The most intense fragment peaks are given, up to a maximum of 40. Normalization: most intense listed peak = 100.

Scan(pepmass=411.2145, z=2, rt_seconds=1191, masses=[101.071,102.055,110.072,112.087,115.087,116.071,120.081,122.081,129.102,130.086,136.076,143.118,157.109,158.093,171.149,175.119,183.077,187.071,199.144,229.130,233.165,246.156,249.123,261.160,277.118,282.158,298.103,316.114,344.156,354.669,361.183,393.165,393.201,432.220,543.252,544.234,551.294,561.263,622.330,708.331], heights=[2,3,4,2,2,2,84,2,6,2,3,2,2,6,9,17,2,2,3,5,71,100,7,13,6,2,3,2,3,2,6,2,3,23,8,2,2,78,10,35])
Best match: LFEADAR
Probability correct: 99%
Not ruled out: none close
Molecular formula: C36H56N10O12
Calculated mass: 820.4079 Da
Mass error: +7.9 ppm
Explained intensity: 89%
Bond coverage: 6 of 6
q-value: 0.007
Measured neutral mass: 820.414 Da
Order not fixed by the main ion series: none
Annotated peaks: 102.06: immonium E, 112.09: immonium R-NH3, 120.08: immonium F, 157.11: y1-H2O, 158.09: y1-NH3, 175.12: y1, 187.07: internal-AD, 229.13: y2-NH3, 233.17: a2, 246.16: y2, 249.12: internal-FE-CO, 261.16: b2, 277.12: internal-FE, 298.10: internal-EAD-H2O, 316.11: internal-EAD, 344.16: y3-NH3, 354.67: y6++, 361.18: y3, 432.22: y4, 543.25: y5-H2O, 544.23: y5-NH3, 561.26: y5, 708.33: y6

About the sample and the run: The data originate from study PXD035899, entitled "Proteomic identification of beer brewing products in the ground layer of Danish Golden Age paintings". Palaeoproteomic analysis of the ground layer of canvas paintings from the Danish Golden Age, to identify the protein-based materials used. Samples from ten paintings were digested and measured by LC-MS/MS alongside laboratory blanks, and the data were also processed with a metabolomics workflow. Canvas samples extracted in GuHCl/TCEP/CAA/Tris at 80°C, LysC then trypsin digestion, C18 stage-tip cleanup; nanoLC C18 77 min gradient, DDA on Q Exactive HF (pilot top12, main top10) or Q Exactive HF-X. Proteolytic enzyme: trypsin. The measurements used Q Exactive HF as the mass spectrometer and HCD for fragmentation.